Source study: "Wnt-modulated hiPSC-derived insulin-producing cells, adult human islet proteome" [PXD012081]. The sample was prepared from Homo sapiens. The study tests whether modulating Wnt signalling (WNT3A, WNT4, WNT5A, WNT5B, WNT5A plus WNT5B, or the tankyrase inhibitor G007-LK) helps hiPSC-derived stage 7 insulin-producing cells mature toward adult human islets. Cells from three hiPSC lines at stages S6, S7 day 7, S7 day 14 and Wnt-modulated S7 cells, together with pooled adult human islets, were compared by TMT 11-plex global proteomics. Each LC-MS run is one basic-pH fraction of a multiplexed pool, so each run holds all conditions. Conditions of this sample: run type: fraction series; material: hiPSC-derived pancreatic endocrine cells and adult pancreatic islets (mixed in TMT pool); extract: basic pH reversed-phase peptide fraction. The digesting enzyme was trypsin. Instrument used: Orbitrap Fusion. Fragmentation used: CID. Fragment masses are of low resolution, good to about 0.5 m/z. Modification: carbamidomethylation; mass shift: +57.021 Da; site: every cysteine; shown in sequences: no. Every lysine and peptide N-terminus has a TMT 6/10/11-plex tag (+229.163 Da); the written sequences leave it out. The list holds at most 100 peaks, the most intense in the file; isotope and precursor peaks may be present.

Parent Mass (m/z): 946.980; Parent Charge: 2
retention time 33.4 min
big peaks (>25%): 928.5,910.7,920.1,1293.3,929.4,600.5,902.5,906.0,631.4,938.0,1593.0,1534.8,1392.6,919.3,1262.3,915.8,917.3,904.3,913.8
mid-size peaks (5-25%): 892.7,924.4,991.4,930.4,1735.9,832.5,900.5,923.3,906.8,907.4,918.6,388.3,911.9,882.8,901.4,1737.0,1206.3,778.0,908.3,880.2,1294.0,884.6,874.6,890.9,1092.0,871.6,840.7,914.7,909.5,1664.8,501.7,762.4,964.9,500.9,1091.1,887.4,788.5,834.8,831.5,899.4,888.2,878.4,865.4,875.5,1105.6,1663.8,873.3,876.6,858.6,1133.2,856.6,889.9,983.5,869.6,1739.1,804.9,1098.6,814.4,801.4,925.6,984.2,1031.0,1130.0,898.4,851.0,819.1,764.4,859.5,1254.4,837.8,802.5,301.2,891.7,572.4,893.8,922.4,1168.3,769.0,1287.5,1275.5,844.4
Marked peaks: 631.4 y6 | 904.3 y9 | 991.4 y10 | 1206.3 y12 | 1293.3 y13 | 1392.6 y14 | 1593.0 y16 | 301.2 b1 | 388.3 b2 | 600.5 b4 | 801.4 b6 | 902.5 b7 | 1534.8 b14 | 887.4 y9-NH3 | 1275.5 y13-H2O | 884.6 b7-H2O | 572.4 a4 | 874.6 a7 | 938.0 prec-H2O²⁺
Interpretation: ASLVSNTSSGEGSQPSR - confident, 99%
Formula: C73[13C]4H130N23[15N]O31; Calculated mass: 1891.9438 Da; Intensity explained: 26%; Protein match: Ubiquilin-1 (UBQLN1, Q9UMX0); Precursor neutral mass: 1891.945 Da; Stretches of unproven order: S9-E11, G12-Q14, P15-R17